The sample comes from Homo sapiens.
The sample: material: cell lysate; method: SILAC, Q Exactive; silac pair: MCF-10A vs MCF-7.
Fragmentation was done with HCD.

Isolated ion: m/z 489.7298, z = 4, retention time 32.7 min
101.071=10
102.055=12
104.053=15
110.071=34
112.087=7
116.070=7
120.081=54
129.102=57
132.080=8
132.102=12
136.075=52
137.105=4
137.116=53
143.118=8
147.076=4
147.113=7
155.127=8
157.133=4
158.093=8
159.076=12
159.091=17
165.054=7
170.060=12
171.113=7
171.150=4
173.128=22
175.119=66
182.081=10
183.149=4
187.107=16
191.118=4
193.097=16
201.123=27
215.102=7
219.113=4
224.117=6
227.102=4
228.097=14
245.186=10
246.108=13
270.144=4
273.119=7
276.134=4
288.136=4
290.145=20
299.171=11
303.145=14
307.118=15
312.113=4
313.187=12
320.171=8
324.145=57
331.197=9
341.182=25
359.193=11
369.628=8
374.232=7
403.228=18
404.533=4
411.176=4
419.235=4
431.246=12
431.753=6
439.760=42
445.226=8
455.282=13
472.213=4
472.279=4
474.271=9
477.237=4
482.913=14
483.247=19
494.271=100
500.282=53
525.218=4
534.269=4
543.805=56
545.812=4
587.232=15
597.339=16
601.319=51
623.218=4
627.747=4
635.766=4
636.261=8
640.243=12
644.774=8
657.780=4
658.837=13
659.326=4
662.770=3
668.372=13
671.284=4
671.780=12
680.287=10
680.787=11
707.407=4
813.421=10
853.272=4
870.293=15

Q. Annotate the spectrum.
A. 110.071 = immonium H, 112.087 = immonium R-NH3, 136.075 = immonium Y, 158.093 = y1-NH3+, 159.091 = immonium W, 175.119 = y1+, 187.107 = internal-DV-CO, 215.102 = internal-DV, 273.119 = y2-NH3+, 290.145 = y2+, 299.171 = y5++, 312.113 = b5-NH3++, 320.171 = internal-YR, 324.145 = b2+, 369.628 = b6-NH3++, 403.228 = y3+, 411.176 = b3+, 494.271 = y8++, 500.282 = y4+, 525.218 = b4+, 534.269 = internal-DVYR, 543.805 = y9++, 597.339 = y5+, 601.319 = y10++, 623.218 = b5-NH3+, 635.766 = b10-H2O++, 636.261 = b10-NH3++, 640.243 = b5+, 644.774 = b10++, 658.837 = y11++, 668.372 = y6+, 671.284 = b11-H2O++, 671.780 = b11-NH3++, 680.287 = b11++, 680.787 = b11++ M+1, 853.272 = b7-NH3+, 870.293 = b7+

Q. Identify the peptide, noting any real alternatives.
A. WHSNDDDVYRAPPIDR
Confidence in the match: very strong
Alternative assignments: none close